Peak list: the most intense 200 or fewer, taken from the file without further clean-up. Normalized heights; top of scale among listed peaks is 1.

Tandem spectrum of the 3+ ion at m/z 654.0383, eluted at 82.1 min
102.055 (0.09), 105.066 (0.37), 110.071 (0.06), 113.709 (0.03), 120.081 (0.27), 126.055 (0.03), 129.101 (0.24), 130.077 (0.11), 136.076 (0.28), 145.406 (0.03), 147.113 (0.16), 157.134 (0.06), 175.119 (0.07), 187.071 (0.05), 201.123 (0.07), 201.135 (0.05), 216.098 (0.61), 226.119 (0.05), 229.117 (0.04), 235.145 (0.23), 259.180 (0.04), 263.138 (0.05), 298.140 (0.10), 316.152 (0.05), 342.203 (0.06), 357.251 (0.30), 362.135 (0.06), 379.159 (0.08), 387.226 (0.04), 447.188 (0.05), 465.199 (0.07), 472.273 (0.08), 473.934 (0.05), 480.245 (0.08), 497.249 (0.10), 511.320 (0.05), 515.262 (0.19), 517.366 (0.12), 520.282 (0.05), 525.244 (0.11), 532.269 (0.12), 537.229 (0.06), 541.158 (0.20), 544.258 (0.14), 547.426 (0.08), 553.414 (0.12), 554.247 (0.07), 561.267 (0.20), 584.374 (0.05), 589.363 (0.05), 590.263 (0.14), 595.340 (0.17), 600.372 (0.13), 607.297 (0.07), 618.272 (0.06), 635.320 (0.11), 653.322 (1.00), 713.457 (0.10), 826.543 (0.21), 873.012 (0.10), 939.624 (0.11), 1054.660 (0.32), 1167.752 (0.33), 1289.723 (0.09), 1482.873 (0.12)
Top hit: SQYVDSIIDILIKDPLK
Certainty: 0.99
Formula: C90H150N20O28
Monoisotopic mass: 1959.0928 Da
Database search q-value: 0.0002
Neutral mass: 1959.093 Da
Residues the ladder does not order: S1-Q2, D5-I7, P15-L16
Fragment annotation:
136.076	immonium Y
147.113	y1
216.098	b2
298.140	int(DSI-H2O)
316.152	int(DSI)
342.203	int(IID)
357.251	y3
362.135	b3-NH3
379.159	b3
465.199	int(YVDS)
472.273	y4
584.374	y10^2
600.372	y5
713.457	y6
826.543	y7
873.012	y15^2
939.624	y8
1054.660	y9
1167.752	y10
1482.873	y13

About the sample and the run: Enzyme used for proteolysis: trypsin.